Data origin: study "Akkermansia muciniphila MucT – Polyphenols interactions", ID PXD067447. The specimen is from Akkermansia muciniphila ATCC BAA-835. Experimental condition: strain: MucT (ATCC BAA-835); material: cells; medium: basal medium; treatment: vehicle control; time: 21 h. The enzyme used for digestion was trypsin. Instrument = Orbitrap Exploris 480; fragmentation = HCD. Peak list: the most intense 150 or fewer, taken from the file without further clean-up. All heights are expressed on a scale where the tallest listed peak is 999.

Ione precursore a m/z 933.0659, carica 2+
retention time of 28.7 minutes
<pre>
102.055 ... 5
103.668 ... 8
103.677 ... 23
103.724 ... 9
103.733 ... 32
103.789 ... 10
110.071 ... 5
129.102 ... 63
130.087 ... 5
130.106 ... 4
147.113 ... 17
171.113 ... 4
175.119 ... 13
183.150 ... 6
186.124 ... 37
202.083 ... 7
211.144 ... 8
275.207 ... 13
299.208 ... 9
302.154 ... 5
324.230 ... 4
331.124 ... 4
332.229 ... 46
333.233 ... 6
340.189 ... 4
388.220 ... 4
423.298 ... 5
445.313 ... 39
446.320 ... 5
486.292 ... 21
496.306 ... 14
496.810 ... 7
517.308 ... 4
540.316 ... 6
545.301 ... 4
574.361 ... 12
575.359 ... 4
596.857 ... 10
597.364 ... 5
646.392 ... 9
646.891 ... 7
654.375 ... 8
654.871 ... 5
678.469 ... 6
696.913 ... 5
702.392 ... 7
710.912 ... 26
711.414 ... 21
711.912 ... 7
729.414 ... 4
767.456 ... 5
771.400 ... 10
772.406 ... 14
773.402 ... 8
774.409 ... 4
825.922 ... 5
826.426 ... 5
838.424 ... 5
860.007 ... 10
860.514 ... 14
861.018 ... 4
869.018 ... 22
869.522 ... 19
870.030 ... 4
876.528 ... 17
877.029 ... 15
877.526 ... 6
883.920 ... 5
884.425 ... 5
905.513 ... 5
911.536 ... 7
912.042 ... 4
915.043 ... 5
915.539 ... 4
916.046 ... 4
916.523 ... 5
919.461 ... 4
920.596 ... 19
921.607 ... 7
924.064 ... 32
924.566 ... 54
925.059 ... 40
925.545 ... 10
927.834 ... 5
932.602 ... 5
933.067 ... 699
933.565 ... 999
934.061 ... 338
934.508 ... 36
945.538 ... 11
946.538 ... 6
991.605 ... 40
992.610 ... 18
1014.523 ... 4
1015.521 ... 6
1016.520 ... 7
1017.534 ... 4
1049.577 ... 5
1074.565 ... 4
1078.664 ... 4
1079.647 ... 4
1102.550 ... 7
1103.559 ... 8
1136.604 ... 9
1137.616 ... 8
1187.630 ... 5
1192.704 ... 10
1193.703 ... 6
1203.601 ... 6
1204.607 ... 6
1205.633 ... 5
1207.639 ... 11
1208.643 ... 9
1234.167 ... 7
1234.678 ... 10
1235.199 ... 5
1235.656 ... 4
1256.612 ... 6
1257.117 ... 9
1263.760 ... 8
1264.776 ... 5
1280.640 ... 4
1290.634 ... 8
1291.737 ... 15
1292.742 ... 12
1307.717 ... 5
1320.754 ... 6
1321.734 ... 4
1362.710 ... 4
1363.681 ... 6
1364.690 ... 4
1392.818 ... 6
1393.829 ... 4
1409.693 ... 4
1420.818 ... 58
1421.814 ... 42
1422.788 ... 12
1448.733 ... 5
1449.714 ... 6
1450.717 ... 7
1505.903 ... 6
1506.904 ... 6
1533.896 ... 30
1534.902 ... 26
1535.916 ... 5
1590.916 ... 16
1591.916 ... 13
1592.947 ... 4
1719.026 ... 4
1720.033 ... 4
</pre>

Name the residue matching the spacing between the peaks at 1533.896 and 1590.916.
Subtraction gives 57.020, which matches the residue mass of glycine (G) (57.021).

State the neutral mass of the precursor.
1864.117 Da, calculated as (m/z − 1.00728) × 2.

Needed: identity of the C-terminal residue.
K, lysine.

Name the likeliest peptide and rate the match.
IPLVVRLEGTNVEIGKK
Confidence: confident
Lower-ranked matches: -

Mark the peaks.
102.055: imm(E)
129.102: y1-H2O
130.087: y1-NH3
130.106: y1-H2O isotope
147.113: y1
183.150: a2
186.124: GK internal
211.144: b2
275.207: y2
299.208: IGK internal
324.230: b3
332.229: y3
333.233: y3 isotope
423.298: b4
445.313: y4
446.320: y4 isotope
574.361: y5
575.359: y5 isotope
596.857: b11^2
597.364: b11^2 isotope
646.392: b12^2
646.891: b12^2 isotope
678.469: b6
702.392: b13-NH3^2
710.912: b13^2
711.414: b13^2 isotope
711.912: b13^2 2nd isotope
767.456: b14^2
860.007: b16^2
860.514: b16^2 isotope
861.018: b16^2 2nd isotope
876.528: y16^2
877.029: y16^2 isotope
877.526: y16^2 2nd isotope
920.596: b8
921.607: b8 isotope
924.064: precursor-H2O^2
924.566: precursor-H2O^2 isotope
933.067: precursor^2
933.565: precursor^2 isotope
934.061: precursor^2 2nd isotope
945.538: y9
946.538: y9 isotope
1078.664: b10
1192.704: b11
1193.703: b11 isotope
1392.818: a13
1393.829: a13 isotope
1420.818: b13
1421.814: b13 isotope
1505.903: a14
1506.904: a14 isotope
1533.896: b14
1534.902: b14 isotope
1535.916: b14 2nd isotope
1590.916: b15
1591.916: b15 isotope
1719.026: b16
1720.033: b16 isotope
Apparently also in the isolation window: VAMLSASTSGSVPELAADR (2+), giving b2 171.113, y1 175.119, b3 302.154, y5 545.301, y7 771.400, y10 1014.523